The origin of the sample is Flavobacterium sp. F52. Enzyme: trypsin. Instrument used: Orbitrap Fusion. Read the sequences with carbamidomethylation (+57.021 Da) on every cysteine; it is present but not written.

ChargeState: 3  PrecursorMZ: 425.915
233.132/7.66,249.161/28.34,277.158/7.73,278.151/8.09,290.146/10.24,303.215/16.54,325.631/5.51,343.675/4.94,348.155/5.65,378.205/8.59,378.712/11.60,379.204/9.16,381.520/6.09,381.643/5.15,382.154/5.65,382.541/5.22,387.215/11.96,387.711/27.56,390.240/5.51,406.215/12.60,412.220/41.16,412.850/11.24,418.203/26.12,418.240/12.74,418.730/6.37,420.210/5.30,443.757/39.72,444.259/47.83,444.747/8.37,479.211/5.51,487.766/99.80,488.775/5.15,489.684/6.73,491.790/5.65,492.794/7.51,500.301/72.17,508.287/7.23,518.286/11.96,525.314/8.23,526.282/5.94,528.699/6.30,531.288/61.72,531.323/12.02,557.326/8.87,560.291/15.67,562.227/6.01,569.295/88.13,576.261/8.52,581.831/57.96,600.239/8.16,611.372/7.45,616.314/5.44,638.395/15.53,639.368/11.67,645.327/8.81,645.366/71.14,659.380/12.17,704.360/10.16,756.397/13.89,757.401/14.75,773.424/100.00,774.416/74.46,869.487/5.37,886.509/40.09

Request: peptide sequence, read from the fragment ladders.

The precursor at m/z 425.915, charge 3+, has a neutral mass of 1274.723 Da.

Start at 19.018 (water plus a proton) and follow the y series from the C-terminus:
y2 303.215: +284.197 = maybe K + R; order not shown
y3 418.240: +115.025 = D
y4 531.323: +113.083 = L/I
y5 645.366: +114.043 = N
y6 773.424: +128.058 = Q
y7 886.509: +113.085 = L/I
MH+ exceeds the last y ion by 389.22, corresponding to a gap (residues unknown)

Start at 1.007 (a proton) and follow the b series from the N-terminus:
b2 277.158: +276.151 = maybe L/I + Y; order not shown
b3 390.240: +113.082 = L/I

Together the steps give {276.151}LLQNLD{284.197}, with each open stretch written as its mass. Leu and Ile weigh the same, so both are written L.

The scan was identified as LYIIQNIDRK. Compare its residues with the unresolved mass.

LY accounts for the 276.151 gap (calc. 276.147).
RK accounts for the 284.197 gap (calc. 284.196).
Whole peptide: calculated 1274.735 Da, measured 1274.723.

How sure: fairly high
Ions assigned:
249.161 → a2
277.158 → b2
303.215 → y2
387.215 → y6^2
390.240 → b3
418.240 → y3
443.757 → y7^2
491.790 → y8-NH3^2
500.301 → y8^2
531.323 → y4
581.831 → y9^2
645.366 → y5
756.397 → y6-NH3
773.424 → y6
869.487 → y7-NH3
886.509 → y7